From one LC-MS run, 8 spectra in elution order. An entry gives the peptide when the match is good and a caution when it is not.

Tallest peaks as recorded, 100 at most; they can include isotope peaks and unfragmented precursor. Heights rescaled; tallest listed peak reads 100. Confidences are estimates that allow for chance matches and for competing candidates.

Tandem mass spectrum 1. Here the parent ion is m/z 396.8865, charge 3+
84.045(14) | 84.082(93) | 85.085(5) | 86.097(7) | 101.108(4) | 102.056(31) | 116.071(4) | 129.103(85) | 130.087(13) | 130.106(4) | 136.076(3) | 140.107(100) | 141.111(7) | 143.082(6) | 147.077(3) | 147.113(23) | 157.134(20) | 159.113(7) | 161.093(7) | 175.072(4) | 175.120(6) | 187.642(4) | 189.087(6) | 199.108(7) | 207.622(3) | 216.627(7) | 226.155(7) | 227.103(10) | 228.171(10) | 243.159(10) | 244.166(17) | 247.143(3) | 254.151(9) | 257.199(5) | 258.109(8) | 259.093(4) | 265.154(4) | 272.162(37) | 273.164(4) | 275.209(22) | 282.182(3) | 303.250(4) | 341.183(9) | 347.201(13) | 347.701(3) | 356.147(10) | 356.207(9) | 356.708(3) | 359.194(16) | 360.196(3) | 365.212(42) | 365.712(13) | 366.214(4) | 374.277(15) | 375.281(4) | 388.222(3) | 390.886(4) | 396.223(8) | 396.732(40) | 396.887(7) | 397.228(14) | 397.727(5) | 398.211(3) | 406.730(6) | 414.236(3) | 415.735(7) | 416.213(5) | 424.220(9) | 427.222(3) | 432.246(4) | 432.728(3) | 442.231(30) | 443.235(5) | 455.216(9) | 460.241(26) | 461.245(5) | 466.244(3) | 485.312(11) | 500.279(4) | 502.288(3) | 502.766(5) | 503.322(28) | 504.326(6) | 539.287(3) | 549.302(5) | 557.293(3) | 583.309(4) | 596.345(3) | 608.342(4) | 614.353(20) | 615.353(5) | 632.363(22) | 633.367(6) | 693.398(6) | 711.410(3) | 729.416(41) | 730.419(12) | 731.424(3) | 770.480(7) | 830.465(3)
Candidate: K(+56.03)SSTPEEVKK
Confidence in the match: uncertain
Lower-ranked matches: (+56.03)-KSSTPEEVKK (outside chance)
Same sequence; the site is what is uncertain.
Observed mass: 1187.638 Da
Identified fragments (top candidate): 84.05 immonium E-H2O, 84.08 immonium K-NH3, 85.09 immonium K-NH3 13C, 101.11 immonium K, 102.06 immonium E, 129.10 y_1-H2O, 130.09 y_1-NH3, 130.11 y_1-H2O 13C, 147.08 SS-CO internal, 147.11 y_1, 157.13 a_1, 161.09 ST-CO internal, 175.07 SS internal, 187.64 y_3 2+, 189.09 ST internal, 199.11 TP internal, 227.10 PE internal, 228.17 VK internal, 243.16 y_4-H2O 2+, 244.17 a_2, 254.15 b_2-H2O, 257.20 y_2-H2O, 259.09 EE internal, 272.16 b_2, 273.16 b_2 13C, 275.21 y_2, 341.18 b_3-H2O, 356.15 PEE internal, 356.21 y_6-H2O 2+, 356.71 y_6-H2O 2+ 13C, 359.19 b_3, 360.20 b_3 13C, 365.21 y_6 2+, 365.71 y_6 2+ 13C, 366.21 y_6 2+ 13C2, 374.28 y_3, 375.28 y_3 13C, 390.89 prec-H2O 3+, 396.89 prec 3+, 406.73 y_7-H2O 2+, 415.74 y_7 2+, 432.25 a_4, 442.23 b_4-H2O, 443.24 b_4-H2O 13C, 455.22 PEEV internal, 460.24 b_4, 461.25 b_4 13C, 485.31 y_4-H2O, 502.77 y_9 2+, 503.32 y_4, 504.33 y_4 13C, 539.29 b_5-H2O, 557.29 b_5, 583.31 PEEVK internal, 614.35 y_5-H2O, 615.35 y_5-H2O 13C, 632.36 y_5, 633.37 y_5 13C, 711.41 y_6-H2O, 729.42 y_6, 730.42 y_6 13C, 731.42 y_6 13C2, 830.47 y_7

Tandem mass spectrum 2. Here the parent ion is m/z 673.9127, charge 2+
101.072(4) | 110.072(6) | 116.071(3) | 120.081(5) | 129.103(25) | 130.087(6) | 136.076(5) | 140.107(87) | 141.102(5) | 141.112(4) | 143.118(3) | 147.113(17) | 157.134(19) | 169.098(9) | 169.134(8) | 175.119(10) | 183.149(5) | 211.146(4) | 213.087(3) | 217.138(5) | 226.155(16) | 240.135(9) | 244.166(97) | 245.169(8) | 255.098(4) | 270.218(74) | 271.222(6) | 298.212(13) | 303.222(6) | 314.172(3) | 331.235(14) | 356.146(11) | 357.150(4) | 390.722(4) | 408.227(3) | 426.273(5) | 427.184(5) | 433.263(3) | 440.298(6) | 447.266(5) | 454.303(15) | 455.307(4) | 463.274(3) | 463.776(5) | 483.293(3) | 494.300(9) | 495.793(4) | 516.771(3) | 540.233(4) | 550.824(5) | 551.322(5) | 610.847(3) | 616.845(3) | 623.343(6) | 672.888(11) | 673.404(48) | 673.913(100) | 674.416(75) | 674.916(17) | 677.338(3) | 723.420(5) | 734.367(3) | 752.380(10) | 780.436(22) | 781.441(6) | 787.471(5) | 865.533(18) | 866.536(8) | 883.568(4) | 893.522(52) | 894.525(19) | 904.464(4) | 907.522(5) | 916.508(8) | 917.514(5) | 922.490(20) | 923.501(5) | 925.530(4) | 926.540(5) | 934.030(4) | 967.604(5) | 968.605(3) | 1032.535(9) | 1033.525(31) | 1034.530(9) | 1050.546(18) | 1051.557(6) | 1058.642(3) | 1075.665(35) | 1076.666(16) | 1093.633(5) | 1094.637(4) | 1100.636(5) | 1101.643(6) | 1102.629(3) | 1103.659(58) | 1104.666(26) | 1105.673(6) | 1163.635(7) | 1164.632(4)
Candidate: RK(+56.03)VPGEGLPLPK
Confidence in the match: probable
Lower-ranked matches: none in contention
Mods: propionylation on K2 | Intensity explained: 51% | Bonds covered: 7 of 11 | Observed mass: 1345.811 Da
Identified fragments: 129.10 y_1-H2O, 130.09 y_1-NH3, 147.11 y_1, 226.16 y_2-H2O, 244.17 y_2, 245.17 y_2 13C, 390.72 b_7 2+, 440.30 b_3, 447.27 b_8 2+, 454.30 y_4, 455.31 y_4 13C, 495.79 b_9 2+, 673.91 prec 2+, 674.42 prec 2+ 13C, 674.92 prec 2+ 13C2, 723.42 b_6, 780.44 b_7, 781.44 b_7 13C, 865.53 a_8, 866.54 a_8 13C, 893.52 b_8, 894.53 b_8 13C, 907.52 y_9, 1075.67 a_10, 1076.67 a_10 13C, 1103.66 b_10, 1104.67 b_10 13C, 1105.67 b_10 13C2

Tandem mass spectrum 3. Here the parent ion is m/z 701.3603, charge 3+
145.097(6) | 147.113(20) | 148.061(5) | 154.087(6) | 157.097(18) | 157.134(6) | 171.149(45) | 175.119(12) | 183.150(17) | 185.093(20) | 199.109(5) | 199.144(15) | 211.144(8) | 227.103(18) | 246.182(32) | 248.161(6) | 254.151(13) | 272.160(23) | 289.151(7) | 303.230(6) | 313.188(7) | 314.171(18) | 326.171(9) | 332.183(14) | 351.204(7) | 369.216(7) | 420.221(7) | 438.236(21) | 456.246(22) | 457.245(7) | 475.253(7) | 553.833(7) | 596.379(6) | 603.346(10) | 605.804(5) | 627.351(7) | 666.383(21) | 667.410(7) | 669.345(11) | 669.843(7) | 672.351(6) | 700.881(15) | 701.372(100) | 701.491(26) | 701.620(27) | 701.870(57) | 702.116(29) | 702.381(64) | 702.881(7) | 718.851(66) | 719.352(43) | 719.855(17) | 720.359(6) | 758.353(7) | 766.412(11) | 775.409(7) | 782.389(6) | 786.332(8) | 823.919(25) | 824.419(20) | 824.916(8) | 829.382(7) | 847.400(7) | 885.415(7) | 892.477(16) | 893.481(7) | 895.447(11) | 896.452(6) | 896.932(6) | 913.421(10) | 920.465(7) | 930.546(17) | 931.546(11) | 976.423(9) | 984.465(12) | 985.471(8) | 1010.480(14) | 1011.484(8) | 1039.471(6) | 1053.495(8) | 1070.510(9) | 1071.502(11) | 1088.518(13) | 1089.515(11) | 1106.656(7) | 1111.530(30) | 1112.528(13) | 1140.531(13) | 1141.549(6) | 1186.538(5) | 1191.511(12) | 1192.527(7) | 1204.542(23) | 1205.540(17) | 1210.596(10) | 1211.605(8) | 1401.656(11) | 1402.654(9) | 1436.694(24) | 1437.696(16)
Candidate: SPSK(+56.03)PLPEVTDEYKNDVK
Confidence in the match: probable
Lower-ranked matches: none in contention
Mods: propionylation on K4 | Intensity explained: 39% | Bonds covered: 13 of 17 | Observed mass: 2101.059 Da
Identified fragments: 147.11 y_1, 157.10 a_2, 185.09 b_2, 246.18 y_2, 326.17 PEV internal, 351.20 PSK(+56.03)-H2O internal, 369.22 PSK(+56.03) internal, 438.24 b_4-H2O, 456.25 b_4, 457.25 b_4 13C, 475.25 y_4, 603.35 y_5, 605.80 y_10 2+, 666.38 b_6, 672.35 y_17 3+, 718.85 y_12 2+, 719.35 y_12 2+ 13C, 719.86 y_12 2+ 13C2, 720.36 y_12 2+ 13C3, 766.41 y_6, 823.92 y_14 2+, 824.42 y_14 2+ 13C, 824.92 y_14 2+ 13C2, 892.48 b_8, 893.48 b_8 13C, 895.45 y_7, 896.45 y_7 13C, 1010.48 y_8, 1011.48 y_8 13C, 1111.53 y_9, 1112.53 y_9 13C, 1210.60 y_10, 1211.61 y_10 13C, 1436.69 y_12, 1437.70 y_12 13C

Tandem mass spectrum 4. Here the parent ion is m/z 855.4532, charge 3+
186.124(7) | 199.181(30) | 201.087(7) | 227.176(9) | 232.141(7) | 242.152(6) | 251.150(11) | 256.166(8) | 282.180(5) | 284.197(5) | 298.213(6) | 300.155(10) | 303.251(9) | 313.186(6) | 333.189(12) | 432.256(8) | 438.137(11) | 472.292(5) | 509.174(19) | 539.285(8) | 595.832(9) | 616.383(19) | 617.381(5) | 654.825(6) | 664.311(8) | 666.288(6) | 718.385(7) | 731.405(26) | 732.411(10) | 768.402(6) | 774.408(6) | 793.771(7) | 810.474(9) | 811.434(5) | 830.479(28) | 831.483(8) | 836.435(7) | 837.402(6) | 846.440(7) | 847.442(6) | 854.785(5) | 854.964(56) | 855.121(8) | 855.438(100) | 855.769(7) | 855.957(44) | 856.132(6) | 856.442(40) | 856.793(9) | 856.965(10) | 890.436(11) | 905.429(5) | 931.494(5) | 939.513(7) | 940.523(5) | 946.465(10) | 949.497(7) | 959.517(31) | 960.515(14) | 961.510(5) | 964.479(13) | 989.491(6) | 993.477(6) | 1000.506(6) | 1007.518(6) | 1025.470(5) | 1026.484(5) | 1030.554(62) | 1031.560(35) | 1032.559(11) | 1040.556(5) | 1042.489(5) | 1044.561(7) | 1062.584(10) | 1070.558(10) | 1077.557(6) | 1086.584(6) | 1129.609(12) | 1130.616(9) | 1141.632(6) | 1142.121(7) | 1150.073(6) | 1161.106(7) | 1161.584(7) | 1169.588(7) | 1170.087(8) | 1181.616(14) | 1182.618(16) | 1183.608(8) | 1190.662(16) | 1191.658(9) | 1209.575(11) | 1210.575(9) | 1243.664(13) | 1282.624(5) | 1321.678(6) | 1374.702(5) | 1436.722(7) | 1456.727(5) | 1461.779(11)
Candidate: IIGAK(+56.03)DHASIQMNVAEVDK(+56.03)VTGR
Confidence in the match: probable
Lower-ranked matches: none in contention
Mods: propionylation on K5 and propionylation on K19 | Intensity explained: 42% | Bonds covered: 15 of 22 | Observed mass: 2563.338 Da
Identified fragments: 199.18 a_2, 201.09 AE internal, 227.18 b_2, 232.14 y_2, 242.15 IQ internal, 256.17 AK(+56.03) internal, 284.20 b_3, 300.16 K(+56.03)D internal, 313.19 GAK(+56.03) internal, 333.19 y_3, 432.26 y_4, 595.83 b_11 2+, 616.38 y_5, 617.38 y_5 13C, 718.39 b_13 2+, 731.41 y_6, 732.41 y_6 13C, 774.41 b_7-NH3, 830.48 y_7, 831.48 y_7 13C, 931.49 b_9-H2O, 949.50 b_9, 959.52 y_8, 960.52 y_8 13C, 961.51 y_8 13C2, 1030.55 y_9, 1031.56 y_9 13C, 1032.56 y_9 13C2, 1062.58 b_10, 1129.61 y_10, 1130.62 y_10 13C, 1161.11 y_21-NH3 2+, 1169.59 y_21 2+, 1170.09 y_21 2+ 13C, 1190.66 b_11, 1191.66 b_11 13C, 1243.66 y_11, 1321.68 b_12, 1374.70 y_12

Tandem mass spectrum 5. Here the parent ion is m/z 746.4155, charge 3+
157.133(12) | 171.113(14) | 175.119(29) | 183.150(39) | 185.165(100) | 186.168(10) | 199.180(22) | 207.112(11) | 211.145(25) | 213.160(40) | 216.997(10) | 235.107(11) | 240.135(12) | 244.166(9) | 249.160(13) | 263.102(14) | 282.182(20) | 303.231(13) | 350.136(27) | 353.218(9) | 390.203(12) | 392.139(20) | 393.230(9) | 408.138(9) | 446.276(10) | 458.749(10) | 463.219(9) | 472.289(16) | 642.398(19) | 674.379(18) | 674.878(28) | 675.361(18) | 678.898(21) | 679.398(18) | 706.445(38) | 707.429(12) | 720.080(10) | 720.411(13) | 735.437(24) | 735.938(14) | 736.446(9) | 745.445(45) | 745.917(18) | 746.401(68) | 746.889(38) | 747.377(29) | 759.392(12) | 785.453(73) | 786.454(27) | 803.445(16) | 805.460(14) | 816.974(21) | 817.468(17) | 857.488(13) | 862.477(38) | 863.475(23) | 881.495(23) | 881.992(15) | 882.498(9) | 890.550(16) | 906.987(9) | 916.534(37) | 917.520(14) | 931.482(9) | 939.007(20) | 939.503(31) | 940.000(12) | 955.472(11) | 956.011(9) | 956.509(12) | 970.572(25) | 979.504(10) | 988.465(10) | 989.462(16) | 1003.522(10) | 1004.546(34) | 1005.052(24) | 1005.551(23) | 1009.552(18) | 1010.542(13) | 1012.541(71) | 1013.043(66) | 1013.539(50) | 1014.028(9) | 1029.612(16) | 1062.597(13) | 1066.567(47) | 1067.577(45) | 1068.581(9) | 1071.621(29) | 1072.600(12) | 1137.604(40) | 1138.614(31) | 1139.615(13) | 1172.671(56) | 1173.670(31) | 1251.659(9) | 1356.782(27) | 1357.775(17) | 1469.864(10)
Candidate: LVFDEYLK(+56.03)TTGKPIEASIR with an M+1 precursor
Confidence in the match: probable
Lower-ranked matches: none in contention
Mods: propionylation on K8 | Intensity explained: 42% | Bonds covered: 12 of 18 | Observed mass: 2236.225 Da (M+1 peak)
Identified fragments: 175.12 y_1, 185.17 a_2, 186.17 a_2 13C, 213.16 b_2, 393.23 y_7 2+, 408.14 DEY internal, 446.28 y_4, 675.36 y_17 3+, 678.90 y_12 2+, 679.40 y_12 2+ 13C, 735.44 y_13 2+, 735.94 y_13 2+ 13C, 736.45 y_13 2+ 13C2, 785.45 y_7, 786.45 y_7 13C, 816.97 y_14 2+, 817.47 y_14 2+ 13C, 881.50 y_15 2+, 881.99 y_15 2+ 13C, 882.50 y_15 2+ 13C2, 939.01 y_16 2+, 939.50 y_16 2+ 13C, 940.00 y_16 2+ 13C2, 970.57 y_9, 1003.52 y_17-H2O 2+, 1012.54 y_17 2+, 1013.04 y_17 2+ 13C, 1013.54 y_17 2+ 13C2, 1071.62 y_10, 1172.67 y_11, 1173.67 y_11 13C, 1356.78 y_12, 1357.78 y_12 13C, 1469.86 y_13

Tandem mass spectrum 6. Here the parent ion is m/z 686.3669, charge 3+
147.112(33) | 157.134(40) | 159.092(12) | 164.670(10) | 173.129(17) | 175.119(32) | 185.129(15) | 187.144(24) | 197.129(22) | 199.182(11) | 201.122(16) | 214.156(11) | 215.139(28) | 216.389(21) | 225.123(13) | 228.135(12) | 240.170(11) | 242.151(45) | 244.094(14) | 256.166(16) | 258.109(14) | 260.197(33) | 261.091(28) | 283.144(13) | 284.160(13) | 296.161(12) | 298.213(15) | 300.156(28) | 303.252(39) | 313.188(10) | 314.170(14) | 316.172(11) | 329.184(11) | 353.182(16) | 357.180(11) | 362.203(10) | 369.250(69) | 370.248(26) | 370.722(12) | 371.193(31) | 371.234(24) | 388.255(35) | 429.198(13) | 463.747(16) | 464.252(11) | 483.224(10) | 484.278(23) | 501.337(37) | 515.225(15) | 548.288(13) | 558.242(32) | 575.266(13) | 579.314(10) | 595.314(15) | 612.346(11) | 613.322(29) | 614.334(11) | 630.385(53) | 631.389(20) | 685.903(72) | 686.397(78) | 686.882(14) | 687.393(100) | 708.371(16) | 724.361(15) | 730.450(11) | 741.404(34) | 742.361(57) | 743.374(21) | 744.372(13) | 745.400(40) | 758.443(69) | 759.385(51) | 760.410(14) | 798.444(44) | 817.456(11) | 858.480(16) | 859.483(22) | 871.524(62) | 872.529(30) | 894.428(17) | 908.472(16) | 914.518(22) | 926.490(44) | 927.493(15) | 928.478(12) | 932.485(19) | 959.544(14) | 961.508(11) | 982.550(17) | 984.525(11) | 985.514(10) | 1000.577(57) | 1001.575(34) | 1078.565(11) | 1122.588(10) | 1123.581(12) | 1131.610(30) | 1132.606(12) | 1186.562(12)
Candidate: ALK(+56.03)DEEK(+56.03)MELQEIQLK
Confidence in the match: favoured
Lower-ranked matches: none in contention
Observed mass: 2056.079 Da
Identified fragments: 147.11 y_1, 157.13 a_2, 185.13 b_2, 214.16 LQ-CO internal, 242.15 LQ internal, 258.11 QE internal, 260.20 y_2, 261.09 ME internal, 296.16 EK(+56.03)-H2O internal, 298.21 LK(+56.03) internal, 300.16 K(+56.03)D internal, 314.17 EK(+56.03) internal, 316.17 K(+56.03)M internal, 353.18 ELQ-H2O internal, 369.25 b_3, 370.25 y_3-H2O, 370.72 y_6-H2O 2+, 371.19 ELQ internal, 371.23 y_3-NH3, 388.26 y_3, 429.20 K(+56.03)DE internal, 463.75 b_7 2+, 464.25 b_7 2+ 13C, 484.28 b_4, 501.34 y_4, 558.24 K(+56.03)DEE internal, 595.31 b_5-H2O, 613.32 b_5, 630.39 y_5, 631.39 y_5 13C, 724.36 b_6-H2O, 741.40 y_6-NH3, 742.36 b_6, 758.44 y_6, 871.52 y_7, 872.53 y_7 13C, 908.47 b_7-H2O, 926.49 b_7, 927.49 b_7 13C, 928.48 y_14-NH3 2+, 982.55 y_8-H2O, 984.53 y_15-H2O 2+, 1000.58 y_8, 1001.58 y_8 13C, 1131.61 y_9, 1132.61 y_9 13C, 1186.56 b_9

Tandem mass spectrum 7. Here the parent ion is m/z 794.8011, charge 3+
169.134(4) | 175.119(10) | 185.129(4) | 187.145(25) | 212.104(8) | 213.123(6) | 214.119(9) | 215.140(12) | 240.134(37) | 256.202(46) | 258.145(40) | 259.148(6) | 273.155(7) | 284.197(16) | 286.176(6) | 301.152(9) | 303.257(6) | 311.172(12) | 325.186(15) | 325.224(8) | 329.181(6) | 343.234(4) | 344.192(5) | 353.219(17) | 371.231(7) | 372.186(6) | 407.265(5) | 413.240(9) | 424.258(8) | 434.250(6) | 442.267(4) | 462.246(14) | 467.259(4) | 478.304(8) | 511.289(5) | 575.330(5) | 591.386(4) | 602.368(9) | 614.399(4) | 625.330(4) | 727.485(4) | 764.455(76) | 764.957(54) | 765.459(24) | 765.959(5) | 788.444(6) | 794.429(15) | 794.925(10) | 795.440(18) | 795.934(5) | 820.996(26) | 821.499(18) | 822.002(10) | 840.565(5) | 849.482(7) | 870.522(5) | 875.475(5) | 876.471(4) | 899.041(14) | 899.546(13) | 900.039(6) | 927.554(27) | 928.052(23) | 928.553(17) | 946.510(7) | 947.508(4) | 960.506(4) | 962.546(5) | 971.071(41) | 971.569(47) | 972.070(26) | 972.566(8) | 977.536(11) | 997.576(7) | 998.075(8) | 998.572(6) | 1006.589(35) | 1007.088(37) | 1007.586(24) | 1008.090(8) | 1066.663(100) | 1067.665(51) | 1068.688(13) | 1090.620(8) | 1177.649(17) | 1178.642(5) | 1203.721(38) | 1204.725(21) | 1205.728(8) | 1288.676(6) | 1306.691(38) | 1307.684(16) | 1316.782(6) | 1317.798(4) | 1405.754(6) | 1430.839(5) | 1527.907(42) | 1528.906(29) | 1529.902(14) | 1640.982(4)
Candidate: GVTIASGGVLPNIHPELLAK(+56.03)K(+56.03)R
Confidence in the match: probable
Lower-ranked matches: none in contention
Mods: propionylation on K20 and propionylation on K21 | Intensity explained: 75% | Bonds covered: 14 of 21 | Observed mass: 2381.381 Da
Identified fragments: 175.12 y_1, 185.13 IA internal, 187.15 TI-CO internal, 212.10 PN internal, 214.12 GGV internal, 215.14 TI internal, 240.13 b_3-H2O, 258.15 b_3, 259.15 b_3 13C, 286.18 TIA internal, 301.15 SGGV internal, 325.19 LPN internal, 329.18 IASG internal, 343.23 a_4, 353.22 b_4-H2O, 371.23 b_4, 424.26 b_5-H2O, 442.27 b_5, 462.25 PNIH internal, 511.29 b_6-H2O, 602.37 y_9 2+, 614.40 y_4, 625.33 b_8-H2O, 727.49 y_5, 764.46 y_12 2+, 764.96 y_12 2+ 13C, 765.46 y_12 2+ 13C2, 765.96 y_12 2+ 13C3, 821.00 y_13 2+, 821.50 y_13 2+ 13C, 822.00 y_13 2+ 13C2, 840.57 y_6, 899.04 y_15 2+, 899.55 y_15 2+ 13C, 927.55 y_16 2+, 928.05 y_16 2+ 13C, 928.55 y_16 2+ 13C2, 971.07 y_17 2+, 971.57 y_17 2+ 13C, 972.07 y_17 2+ 13C2, 972.57 y_17 2+ 13C3, 997.58 y_18-H2O 2+, 998.08 y_18-H2O 2+ 13C, 998.57 y_18-H2O 2+ 13C2, 1006.59 y_18 2+, 1007.09 y_18 2+ 13C, 1007.59 y_18 2+ 13C2, 1008.09 y_18 2+ 13C3, 1066.66 y_8, 1067.67 y_8 13C, 1203.72 y_9, 1204.73 y_9 13C, 1205.73 y_9 13C2, 1430.84 y_11, 1527.91 y_12, 1528.91 y_12 13C, 1529.90 y_12 13C2, 1640.98 y_13

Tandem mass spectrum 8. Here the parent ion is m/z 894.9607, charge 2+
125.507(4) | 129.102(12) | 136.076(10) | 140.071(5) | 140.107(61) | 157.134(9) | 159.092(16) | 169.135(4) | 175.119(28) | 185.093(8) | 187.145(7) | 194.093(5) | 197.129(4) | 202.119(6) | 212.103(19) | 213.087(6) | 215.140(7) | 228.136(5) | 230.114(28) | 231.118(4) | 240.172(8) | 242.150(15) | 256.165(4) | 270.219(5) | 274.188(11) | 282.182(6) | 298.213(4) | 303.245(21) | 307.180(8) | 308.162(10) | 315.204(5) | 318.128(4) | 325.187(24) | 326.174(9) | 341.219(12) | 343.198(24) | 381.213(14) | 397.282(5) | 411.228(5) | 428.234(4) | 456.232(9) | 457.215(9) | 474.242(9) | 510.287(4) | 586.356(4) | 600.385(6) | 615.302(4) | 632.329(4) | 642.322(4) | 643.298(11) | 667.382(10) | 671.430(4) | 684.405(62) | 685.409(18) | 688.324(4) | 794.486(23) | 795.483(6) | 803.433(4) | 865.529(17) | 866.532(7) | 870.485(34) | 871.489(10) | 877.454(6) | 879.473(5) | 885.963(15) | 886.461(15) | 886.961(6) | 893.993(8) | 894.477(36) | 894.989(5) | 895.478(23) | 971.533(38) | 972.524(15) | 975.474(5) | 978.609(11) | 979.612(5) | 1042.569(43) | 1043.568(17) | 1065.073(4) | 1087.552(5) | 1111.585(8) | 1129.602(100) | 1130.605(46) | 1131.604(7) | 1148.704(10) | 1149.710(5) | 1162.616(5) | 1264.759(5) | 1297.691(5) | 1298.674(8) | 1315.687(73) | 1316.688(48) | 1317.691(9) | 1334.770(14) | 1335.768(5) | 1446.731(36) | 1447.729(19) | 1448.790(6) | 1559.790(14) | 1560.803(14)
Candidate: QTLMWSATWPK(+56.03)EVR
Confidence in the match: probable
Lower-ranked matches: none in contention
Mods: propionylation on K11 | Intensity explained: 61% | Bonds covered: 10 of 13 | Observed mass: 1787.907 Da
Identified fragments: 159.09 immonium W, 175.12 y_1, 187.15 TL-CO internal, 197.13 TL-H2O internal, 202.12 a_2, 212.10 b_2-H2O, 213.09 b_2-NH3, 215.14 TL internal, 230.11 b_2, 231.12 b_2 13C, 274.19 y_2, 282.18 PK(+56.03) internal, 315.20 a_3, 318.13 MW internal, 325.19 b_3-H2O, 326.17 b_3-NH3, 343.20 b_3, 411.23 PK(+56.03)E internal, 456.23 b_4-H2O, 457.22 b_4-NH3, 474.24 b_4, 643.30 b_5-NH3, 667.38 y_5-NH3, 684.41 y_5, 685.41 y_5 13C, 870.49 y_6, 871.49 y_6 13C, 885.96 prec-H2O 2+, 886.46 prec-H2O 2+ 13C, 886.96 prec-H2O 2+ 13C2, 971.53 y_7, 1042.57 y_8, 1043.57 y_8 13C, 1111.59 y_9-H2O, 1129.60 y_9, 1130.61 y_9 13C, 1131.60 y_9 13C2, 1315.69 y_10, 1316.69 y_10 13C, 1317.69 y_10 13C2, 1446.73 y_11, 1447.73 y_11 13C

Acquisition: Sampled organism(s): Homo sapiens. The sample: strain: U2OS; material: cells (histone gel bands from total extract). Protein digestion was performed with trypsin. For these measurements the instrument was Q Exactive HF and fragmentation was done by HCD.